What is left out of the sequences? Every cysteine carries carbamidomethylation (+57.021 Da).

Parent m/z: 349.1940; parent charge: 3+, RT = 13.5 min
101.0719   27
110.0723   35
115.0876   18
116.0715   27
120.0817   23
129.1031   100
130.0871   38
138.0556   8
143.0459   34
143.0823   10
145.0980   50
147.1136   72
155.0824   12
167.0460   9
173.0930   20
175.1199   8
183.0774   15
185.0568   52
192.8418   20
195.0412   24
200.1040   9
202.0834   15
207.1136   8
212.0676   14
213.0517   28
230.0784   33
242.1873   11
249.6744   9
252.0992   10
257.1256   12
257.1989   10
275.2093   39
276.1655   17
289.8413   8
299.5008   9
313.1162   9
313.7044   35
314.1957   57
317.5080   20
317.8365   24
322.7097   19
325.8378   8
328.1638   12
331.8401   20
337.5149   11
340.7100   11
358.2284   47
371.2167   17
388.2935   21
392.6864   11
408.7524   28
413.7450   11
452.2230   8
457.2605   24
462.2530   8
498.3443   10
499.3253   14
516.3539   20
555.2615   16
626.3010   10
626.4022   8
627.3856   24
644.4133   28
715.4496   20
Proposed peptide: DNTAQQIKK (0.99)
Mods: none
Monoisotopic mass: 1044.5564 Da
Precursor error: +3.6 ppm
Intensity explained: 51%
Bonds covered: 7 of 8
Protein: Serpin B3 (SERPINB3, P29508)
Species: Homo sapiens
Neutral mass: 1044.560 Da
Order not fixed by the main ion series: D1-N2
Labelled peaks:
101.0719   27 immonium Q
110.0723   35 ?
115.0876   18 ?
116.0715   27 ?
120.0817   23 ?
129.1031   100 y1-H2O
130.0871   38 y1-NH3
138.0556   8 ?
143.0459   34 ?
143.0823   10 ?
145.0980   50 ?
147.1136   72 y1
155.0824   12 ?
167.0460   9 ?
173.0930   20 ?
175.1199   8 ?
183.0774   15 ?
185.0568   52 ?
192.8418   20 ?
195.0412   24 ?
200.1040   9 ?
202.0834   15 a2
207.1136   8 ?
212.0676   14 b2-H2O
213.0517   28 b2-NH3
230.0784   33 b2
242.1873   11 ?
249.6744   9 ?
252.0992   10 ?
257.1256   12 ?
257.1989   10 y2-H2O
275.2093   39 y2
276.1655   17 ?
289.8413   8 ?
299.5008   9 ?
313.1162   9 b3-H2O
313.7044   35 ?
314.1957   57 y5-NH3 2+
317.5080   20 ?
317.8365   24 ?
322.7097   19 y5 2+
325.8378   8 ?
328.1638   12 internal AQQ
331.8401   20 ?
337.5149   11 ?
340.7100   11 ?
358.2284   47 y6 2+
371.2167   17 ?
388.2935   21 y3
392.6864   11 ?
408.7524   28 y7 2+
413.7450   11 ?
452.2230   8 ?
457.2605   24 y8-NH3 2+
462.2530   8 ?
498.3443   10 y4-H2O
499.3253   14 y4-NH3
516.3539   20 y4
555.2615   16 ?
626.3010   10 ?
626.4022   8 ?
627.3856   24 y5-NH3
644.4133   28 y5
715.4496   20 y6

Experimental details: This sample is of Homo sapiens origin. Conditions of this sample: material: saliva; clinical group: healthy. Digestion: trypsin. Fragmentation type: HCD.